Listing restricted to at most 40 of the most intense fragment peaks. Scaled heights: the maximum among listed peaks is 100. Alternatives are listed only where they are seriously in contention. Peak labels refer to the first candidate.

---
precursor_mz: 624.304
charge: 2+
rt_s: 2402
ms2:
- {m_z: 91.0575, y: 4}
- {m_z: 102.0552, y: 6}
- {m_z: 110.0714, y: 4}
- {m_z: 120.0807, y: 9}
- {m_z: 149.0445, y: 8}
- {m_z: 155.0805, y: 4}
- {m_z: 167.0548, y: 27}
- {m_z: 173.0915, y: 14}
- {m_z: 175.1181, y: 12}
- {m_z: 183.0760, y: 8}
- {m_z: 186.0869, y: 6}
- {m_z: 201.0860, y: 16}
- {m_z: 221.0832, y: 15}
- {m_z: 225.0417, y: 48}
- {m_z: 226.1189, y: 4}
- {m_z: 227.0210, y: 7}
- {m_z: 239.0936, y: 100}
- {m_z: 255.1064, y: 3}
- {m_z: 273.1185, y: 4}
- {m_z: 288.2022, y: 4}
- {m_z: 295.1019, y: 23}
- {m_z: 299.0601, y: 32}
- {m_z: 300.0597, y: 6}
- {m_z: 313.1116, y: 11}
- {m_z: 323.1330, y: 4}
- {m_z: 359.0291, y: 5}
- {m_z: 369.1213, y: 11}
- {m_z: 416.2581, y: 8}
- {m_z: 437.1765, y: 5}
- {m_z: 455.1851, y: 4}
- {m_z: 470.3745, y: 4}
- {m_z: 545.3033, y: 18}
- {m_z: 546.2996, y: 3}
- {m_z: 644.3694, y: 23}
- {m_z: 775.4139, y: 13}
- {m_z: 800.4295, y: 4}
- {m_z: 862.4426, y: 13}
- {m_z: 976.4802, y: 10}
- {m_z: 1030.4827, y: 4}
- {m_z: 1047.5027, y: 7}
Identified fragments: 175.1181 y(1) | 288.2022 y(2) | 416.2581 y(3) | 545.3033 y(4) | 644.3694 y(5) | 775.4139 y(6) | 862.4426 y(7) | 976.4802 y(8) | 201.0860 b(2) | 1030.4827 y(9)-NH3 | 183.0760 b(2)-H2O | 455.1851 b(5)-H2O | 102.0552 a(1) | 173.0915 a(2) | 255.1064 internal-ANS-H2O | 273.1185 internal-ANS
Candidates:
1. EAANSMVEQLR	confident
Mods: none | Calculated mass: 1246.5976 Da | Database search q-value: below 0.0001 | Source protein: histidine kinase (NITMOv2_2703, A0A0K2GE31) | Protein positions: 714-724 | Taxon: Nitrospira moscoviensis

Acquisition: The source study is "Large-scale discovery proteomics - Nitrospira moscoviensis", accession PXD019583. Sample species: Nitrospira moscoviensis. Sample details: run type: fraction series; strain: M-1; genome: NZ_CP011801.1; material: cells; medium: NOB mineral salts medium with nitrite; setting: membrane bioreactor, steady state; extract: soluble protein fraction, high pH reversed-phase fractionated; fraction: high pH fraction 8. Enzymatic digestion was performed using trypsin. Instrument used: Q Exactive.